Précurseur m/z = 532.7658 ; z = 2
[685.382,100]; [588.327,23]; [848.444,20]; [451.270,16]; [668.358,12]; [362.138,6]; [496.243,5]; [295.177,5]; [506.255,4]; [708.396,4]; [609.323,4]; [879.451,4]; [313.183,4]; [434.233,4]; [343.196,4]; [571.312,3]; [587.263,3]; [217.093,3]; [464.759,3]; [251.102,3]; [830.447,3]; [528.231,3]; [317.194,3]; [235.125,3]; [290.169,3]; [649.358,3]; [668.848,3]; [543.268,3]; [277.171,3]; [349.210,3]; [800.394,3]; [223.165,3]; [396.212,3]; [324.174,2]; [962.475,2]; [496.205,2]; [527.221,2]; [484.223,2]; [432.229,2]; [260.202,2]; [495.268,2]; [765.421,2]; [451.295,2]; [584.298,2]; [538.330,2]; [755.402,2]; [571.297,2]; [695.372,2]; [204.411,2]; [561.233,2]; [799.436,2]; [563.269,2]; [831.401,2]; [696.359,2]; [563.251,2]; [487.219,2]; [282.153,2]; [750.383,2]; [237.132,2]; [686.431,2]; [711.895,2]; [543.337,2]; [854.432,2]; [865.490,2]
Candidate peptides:
1. DTYPHLYR (98%)
Modifications: none
Calculated monoisotopic mass: 1063.5087 Da
Precursor mass error: +7.8 ppm
Intensity explained: 55%
Protein: Elongation factor 1-beta, putative (PBK173_000157100, A0A0Y9W1T1)
Protein's organism: Plasmodium berghei
Observed mass: 1063.517 Da
Peak labels: 451.270 is y3, 588.327 is y4, 685.382 is y5, 343.196 is y5^2, 848.444 is y6, 571.297 is y4-17, 668.358 is y5-17, 362.138 is b3-18

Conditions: enzyme=trypsin.